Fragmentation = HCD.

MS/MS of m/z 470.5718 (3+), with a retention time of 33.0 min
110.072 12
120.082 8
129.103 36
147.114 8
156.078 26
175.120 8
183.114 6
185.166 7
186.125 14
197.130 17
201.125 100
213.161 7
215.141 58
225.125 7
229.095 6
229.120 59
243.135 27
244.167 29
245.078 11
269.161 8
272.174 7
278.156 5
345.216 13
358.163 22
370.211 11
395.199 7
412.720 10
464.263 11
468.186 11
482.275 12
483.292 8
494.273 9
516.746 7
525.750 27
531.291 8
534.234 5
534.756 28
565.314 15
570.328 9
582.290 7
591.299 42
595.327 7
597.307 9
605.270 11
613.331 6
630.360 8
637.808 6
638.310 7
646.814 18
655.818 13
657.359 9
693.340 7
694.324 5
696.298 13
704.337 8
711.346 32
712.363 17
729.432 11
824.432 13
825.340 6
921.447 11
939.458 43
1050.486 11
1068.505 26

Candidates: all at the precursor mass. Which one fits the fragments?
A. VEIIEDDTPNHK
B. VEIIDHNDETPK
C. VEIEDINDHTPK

Candidate C: VEIEDINDHTPK.

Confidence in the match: 0.99
Annotated peaks: 110.072 imm H; 129.103 y1-H2O; 147.114 y1; 201.125 a2; 215.141 internal EI-CO; 225.125 internal EI-H2O; 229.120 b2; 243.135 internal EI; 244.167 y2; 245.078 internal ED; 345.216 y3; 358.163 internal IED; 412.720 y7++; 464.263 y4-H2O; 468.186 internal NDHT; 482.275 y4; 525.750 y9-H2O++; 534.756 y9++; 582.290 y10-H2O++; 591.299 y10++; 597.307 y5; 646.814 y11-H2O++; 655.818 y11++; 693.340 y6-H2O; 694.324 y6-NH3; 711.346 y6; 824.432 y7; 921.447 y8-H2O; 939.458 y8; 1050.486 y9-H2O; 1068.505 y9